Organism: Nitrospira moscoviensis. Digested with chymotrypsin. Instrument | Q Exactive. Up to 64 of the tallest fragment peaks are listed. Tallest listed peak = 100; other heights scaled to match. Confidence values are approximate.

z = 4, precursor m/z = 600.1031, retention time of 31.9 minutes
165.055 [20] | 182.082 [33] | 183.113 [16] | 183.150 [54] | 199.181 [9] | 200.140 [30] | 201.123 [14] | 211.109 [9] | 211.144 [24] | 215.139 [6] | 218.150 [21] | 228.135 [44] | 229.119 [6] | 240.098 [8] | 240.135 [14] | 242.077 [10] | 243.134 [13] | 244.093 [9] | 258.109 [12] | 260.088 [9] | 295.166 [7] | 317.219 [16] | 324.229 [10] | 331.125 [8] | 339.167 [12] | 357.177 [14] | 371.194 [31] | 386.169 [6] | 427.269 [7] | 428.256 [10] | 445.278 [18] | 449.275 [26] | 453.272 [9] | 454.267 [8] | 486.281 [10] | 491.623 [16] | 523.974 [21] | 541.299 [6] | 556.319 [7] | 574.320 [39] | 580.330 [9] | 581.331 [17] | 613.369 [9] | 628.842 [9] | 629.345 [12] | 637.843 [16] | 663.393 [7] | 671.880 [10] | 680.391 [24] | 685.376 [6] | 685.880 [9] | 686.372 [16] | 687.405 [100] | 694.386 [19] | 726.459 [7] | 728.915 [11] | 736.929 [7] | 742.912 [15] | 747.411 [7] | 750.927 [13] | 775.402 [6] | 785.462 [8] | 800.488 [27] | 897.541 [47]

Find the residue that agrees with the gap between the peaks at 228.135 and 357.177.
Spacing 129.042 -> glutamate (E), residue mass 129.043.

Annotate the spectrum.
ion	m/z
y2	218.150
y3	317.219
y4	445.278
y5	574.320
y6	687.405
y7	800.488
y8	897.541
y8(2+)	449.275
b2	228.135
b3	357.177
b5	613.369
b10(2+)	580.330
b11(2+)	637.843
b12(2+)	694.386
b13(2+)	750.927
y2-17	201.123
y4-18	427.269
b2-17	211.109
b3-18	339.167
b11-18(2+)	628.842
b12-18(2+)	685.376
a2	200.140
internal LP-28	183.150
internal LP	211.144
internal LE-28	215.139
internal DL	229.119
internal EQ-18	240.098
internal LE	243.134
internal NE	244.093
internal EQ	258.109
internal LLP	324.229
internal LEQ	371.194
internal PILE	453.272
internal PILEQ	581.331
b11-18(2+) iso1	629.345
b12-18(2+) iso1	685.880

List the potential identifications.
INEKKISSMKDLLPILEQVAK, 99%

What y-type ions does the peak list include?
y2, y3, y4, y5, y6, y7 and y8.

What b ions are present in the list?
b2, b3, b5, b10, b11, b12 and b13.

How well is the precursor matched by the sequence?
Since the calculated m/z is 600.1001, the error works out to +5.0 ppm.